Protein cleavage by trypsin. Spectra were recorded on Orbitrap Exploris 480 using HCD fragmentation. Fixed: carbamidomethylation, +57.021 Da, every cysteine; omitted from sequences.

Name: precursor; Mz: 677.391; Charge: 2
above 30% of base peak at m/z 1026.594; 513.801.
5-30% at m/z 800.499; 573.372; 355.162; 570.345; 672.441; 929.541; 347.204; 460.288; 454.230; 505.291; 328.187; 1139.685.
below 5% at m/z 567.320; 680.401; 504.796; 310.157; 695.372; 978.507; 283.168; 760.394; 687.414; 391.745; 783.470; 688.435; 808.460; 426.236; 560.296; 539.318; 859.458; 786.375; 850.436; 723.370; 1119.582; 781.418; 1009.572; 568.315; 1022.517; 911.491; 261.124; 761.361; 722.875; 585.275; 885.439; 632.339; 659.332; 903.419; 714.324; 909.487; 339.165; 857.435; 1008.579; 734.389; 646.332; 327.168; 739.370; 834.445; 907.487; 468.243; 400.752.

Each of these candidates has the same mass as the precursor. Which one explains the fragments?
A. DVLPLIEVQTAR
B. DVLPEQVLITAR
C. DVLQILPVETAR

DVLPEQVLITAR (B).

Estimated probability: 99%
Interpreted peaks:
- 328.187: b3
- 347.204: y3
- 355.162: int. PEQ
- 391.745: y7-H2O^2
- 400.752: y7^2
- 454.230: int. PEQV
- 460.288: y4
- 468.243: int. LPEQ
- 504.796: y9-H2O^2
- 505.291: y9-NH3^2
- 513.801: y9^2
- 570.345: y10^2
- 573.372: y5
- 672.441: y6
- 680.401: int. PEQVLI
- 783.470: y7-NH3
- 800.499: y7
- 929.541: y8
- 1008.579: y9-H2O
- 1009.572: y9-NH3
- 1026.594: y9
- 1139.685: y10